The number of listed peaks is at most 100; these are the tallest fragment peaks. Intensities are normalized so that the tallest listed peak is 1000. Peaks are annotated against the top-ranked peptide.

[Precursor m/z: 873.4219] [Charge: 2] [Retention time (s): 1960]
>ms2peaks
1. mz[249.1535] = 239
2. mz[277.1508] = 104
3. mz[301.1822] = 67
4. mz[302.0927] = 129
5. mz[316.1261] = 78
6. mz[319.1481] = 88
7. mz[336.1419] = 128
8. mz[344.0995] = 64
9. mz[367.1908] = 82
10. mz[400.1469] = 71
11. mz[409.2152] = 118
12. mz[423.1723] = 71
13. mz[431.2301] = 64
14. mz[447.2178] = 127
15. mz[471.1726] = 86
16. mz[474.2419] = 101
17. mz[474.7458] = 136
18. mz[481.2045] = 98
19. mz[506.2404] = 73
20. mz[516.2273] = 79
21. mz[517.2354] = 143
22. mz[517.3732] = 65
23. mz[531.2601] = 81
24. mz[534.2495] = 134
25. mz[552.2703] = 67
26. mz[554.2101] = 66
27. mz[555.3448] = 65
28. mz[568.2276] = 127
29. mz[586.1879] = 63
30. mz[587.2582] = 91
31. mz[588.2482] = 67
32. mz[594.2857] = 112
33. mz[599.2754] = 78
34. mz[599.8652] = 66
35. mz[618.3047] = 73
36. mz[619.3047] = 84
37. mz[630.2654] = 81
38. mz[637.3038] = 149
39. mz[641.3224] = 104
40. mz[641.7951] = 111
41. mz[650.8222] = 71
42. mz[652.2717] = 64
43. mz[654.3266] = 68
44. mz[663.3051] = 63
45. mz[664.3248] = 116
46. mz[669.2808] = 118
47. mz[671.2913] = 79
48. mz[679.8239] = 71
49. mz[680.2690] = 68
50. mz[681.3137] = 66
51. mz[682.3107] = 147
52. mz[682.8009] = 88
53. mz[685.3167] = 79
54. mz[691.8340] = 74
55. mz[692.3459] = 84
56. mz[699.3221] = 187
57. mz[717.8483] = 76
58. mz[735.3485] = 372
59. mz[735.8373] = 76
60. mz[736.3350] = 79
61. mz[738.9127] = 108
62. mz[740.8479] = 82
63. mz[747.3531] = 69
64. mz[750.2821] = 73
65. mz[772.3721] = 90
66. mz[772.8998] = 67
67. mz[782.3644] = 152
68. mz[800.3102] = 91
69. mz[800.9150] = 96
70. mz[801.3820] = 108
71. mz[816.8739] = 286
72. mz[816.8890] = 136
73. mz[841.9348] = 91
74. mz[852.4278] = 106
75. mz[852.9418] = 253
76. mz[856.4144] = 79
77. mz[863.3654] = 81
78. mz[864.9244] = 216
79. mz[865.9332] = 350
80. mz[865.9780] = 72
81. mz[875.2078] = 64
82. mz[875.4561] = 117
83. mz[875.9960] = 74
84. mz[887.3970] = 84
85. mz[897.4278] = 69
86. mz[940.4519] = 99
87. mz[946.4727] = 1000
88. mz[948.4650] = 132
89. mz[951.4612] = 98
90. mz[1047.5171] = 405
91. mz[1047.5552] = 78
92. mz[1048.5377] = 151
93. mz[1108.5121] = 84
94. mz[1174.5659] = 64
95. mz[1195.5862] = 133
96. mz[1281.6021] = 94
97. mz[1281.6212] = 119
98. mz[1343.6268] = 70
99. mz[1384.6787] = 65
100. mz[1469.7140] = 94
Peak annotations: y8 946.4727, y9 1047.5171, y11 1281.6212, y11^2 641.3224, y12^2 691.8340, y13 1469.7140, y13^2 735.3485, y14^2 816.8890, b2 277.1508, b5 552.2703, b6 699.3221, b8 897.4278, b4-18 447.2178, b5-18 534.2495, b6-18 681.3137, b7-18 782.3644, b13-18^2 740.8479, a2 249.1535, parent-17^2 864.9244, internal HAVT 409.2152
Putative peptide: IYSTSFTPMYHAVTK
Probability correct: 99%
Mods: none
Chemical formula: C81H120N18O23S
Theoretical neutral mass: 1744.8494 Da
Cleavages seen: 8 of 14
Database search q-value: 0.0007
Observed mass: 1744.829 Da
Order not fixed by the main ion series: M9-K15

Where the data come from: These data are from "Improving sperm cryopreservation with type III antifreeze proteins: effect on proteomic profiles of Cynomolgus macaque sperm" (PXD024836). The sample: organism: Macaca fascicularis; material: sperm. Enzyme: trypsin. Note that the instrument was timsTOF Pro.